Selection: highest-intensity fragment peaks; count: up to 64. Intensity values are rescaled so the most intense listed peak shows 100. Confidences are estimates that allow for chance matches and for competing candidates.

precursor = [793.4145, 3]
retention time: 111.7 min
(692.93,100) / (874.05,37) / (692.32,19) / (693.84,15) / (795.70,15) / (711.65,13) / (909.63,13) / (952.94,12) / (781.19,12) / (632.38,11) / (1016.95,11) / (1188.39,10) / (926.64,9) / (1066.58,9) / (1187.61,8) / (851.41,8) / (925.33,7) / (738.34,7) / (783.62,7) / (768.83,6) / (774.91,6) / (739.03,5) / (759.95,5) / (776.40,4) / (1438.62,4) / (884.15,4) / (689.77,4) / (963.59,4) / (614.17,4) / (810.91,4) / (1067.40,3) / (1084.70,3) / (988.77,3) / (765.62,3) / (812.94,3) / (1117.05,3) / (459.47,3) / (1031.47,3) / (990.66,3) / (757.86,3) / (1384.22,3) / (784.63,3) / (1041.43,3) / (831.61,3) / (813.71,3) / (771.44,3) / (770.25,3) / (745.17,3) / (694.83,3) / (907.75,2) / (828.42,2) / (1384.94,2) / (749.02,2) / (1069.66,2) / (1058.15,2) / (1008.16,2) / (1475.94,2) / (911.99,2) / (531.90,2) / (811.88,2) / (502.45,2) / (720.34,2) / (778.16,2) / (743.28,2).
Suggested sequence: FVVGASAGVDPSIMGVGPIFSSRK
Posterior probability: 0.90
Mods: none | Chemical formula: C107H172N28O31S | Intensity explained: 50% | Backbone bonds with an ion: 10 of 23 | Taxon: Eubacterium maltosivorans | Observed mass: 2377.222 Da | Order taken from the database: F1-V2, G8-V9, P11-G15, V16-S22, R23-K24
Peak assignments:
632.38	b7+
692.93	b22+++
711.65	y22+++
795.70	y15++
874.05	y17++
909.63	y18++
952.94	y19++
988.77	y20++
990.66	y9+
1016.95	y21++
1066.58	y22++
1475.94	y14+

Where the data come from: Organism: Eubacterium maltosivorans. Conditions of this sample: material: cells; time: late exponential phase. The protein sample was treated with trypsin for digestion. These are CID spectra acquired on LTQ Orbitrap. Fragments were measured at unit resolution, so match them within 0.5 m/z.